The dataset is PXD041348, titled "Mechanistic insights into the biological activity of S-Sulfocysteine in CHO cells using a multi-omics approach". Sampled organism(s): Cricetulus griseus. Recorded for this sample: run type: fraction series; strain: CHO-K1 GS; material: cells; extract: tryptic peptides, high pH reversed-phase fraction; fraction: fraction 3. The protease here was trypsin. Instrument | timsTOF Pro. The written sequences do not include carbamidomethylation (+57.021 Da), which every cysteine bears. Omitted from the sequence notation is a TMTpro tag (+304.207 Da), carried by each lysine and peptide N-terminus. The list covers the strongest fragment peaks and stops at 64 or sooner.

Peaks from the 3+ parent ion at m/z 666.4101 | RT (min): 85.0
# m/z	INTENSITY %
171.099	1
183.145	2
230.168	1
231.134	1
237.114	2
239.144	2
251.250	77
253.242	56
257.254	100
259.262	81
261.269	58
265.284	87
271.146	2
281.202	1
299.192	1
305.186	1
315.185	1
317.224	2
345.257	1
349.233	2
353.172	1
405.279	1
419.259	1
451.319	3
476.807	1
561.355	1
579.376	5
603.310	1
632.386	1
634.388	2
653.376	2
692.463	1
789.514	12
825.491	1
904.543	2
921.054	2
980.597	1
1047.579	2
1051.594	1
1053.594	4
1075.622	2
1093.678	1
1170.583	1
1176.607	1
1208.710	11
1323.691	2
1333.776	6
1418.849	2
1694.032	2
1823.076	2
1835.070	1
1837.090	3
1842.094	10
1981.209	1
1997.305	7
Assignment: NKELDPIQK
Confidence: 0.90
Calculated mass: 1996.2139 Da; Cleavages seen: 7 of 8; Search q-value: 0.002; Order not fixed by the main ion series: K2-E3
Matched peaks:
- 419.259: b1
- 451.319: y1
- 579.376: y2
- 653.376: b6^2+
- 692.463: y3
- 789.514: y4
- 904.543: y5
- 980.597: b3
- 1093.678: b4
- 1208.710: b5
- 1418.849: b7